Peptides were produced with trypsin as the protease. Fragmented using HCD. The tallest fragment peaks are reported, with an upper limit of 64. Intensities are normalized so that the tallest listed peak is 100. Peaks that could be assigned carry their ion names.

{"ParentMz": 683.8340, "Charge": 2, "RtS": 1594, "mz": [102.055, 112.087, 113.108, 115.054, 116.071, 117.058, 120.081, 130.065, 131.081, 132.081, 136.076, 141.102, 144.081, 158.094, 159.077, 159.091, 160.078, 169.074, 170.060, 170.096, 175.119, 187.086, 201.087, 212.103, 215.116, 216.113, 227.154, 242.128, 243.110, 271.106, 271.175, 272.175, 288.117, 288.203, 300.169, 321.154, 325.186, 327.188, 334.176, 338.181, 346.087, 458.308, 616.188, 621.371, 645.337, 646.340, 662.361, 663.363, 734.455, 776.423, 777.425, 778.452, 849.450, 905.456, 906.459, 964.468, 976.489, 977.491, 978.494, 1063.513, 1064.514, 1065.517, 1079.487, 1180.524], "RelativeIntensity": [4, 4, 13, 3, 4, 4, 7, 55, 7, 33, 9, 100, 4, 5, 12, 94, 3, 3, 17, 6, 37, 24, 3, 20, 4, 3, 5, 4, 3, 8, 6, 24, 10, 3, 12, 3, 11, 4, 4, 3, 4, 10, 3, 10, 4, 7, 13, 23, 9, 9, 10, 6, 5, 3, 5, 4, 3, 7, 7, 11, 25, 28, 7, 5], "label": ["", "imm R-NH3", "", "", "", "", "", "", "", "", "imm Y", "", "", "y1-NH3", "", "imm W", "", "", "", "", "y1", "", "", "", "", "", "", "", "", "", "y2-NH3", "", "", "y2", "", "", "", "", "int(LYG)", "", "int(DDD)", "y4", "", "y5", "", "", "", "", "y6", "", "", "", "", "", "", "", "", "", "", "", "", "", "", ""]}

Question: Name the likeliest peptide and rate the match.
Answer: WTDDDLYGIIR [0.99]

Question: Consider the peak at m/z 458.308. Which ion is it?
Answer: That's y4 at m/z 458.308, in other words the last 4 residues (GIIR), charge 1+.

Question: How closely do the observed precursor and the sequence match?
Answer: The calculated m/z equals 683.8355; accordingly, the error equals -2.2 ppm.

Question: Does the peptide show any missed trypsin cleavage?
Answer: Missed sites: 0.